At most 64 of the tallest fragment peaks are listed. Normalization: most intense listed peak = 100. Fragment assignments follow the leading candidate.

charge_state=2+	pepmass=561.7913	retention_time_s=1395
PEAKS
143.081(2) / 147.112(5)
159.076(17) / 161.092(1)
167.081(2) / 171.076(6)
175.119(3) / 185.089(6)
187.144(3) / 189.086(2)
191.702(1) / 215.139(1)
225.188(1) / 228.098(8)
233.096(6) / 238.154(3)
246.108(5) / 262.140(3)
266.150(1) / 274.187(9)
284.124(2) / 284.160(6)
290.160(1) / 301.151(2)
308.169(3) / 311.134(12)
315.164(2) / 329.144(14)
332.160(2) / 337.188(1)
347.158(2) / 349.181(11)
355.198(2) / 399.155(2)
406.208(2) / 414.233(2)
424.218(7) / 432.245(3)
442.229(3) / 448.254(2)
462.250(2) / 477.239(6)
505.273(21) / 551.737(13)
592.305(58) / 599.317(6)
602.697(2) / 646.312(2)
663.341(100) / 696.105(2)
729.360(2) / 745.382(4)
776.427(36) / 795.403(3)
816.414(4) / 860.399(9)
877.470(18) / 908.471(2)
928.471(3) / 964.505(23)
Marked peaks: none
Peptide: no reliable match

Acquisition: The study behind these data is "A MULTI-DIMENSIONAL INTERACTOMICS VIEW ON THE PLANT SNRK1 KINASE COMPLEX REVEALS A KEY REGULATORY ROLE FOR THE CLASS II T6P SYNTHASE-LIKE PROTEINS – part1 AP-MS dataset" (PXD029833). The sample originates from Arabidopsis thaliana. Enzymatic digestion was performed using trypsin.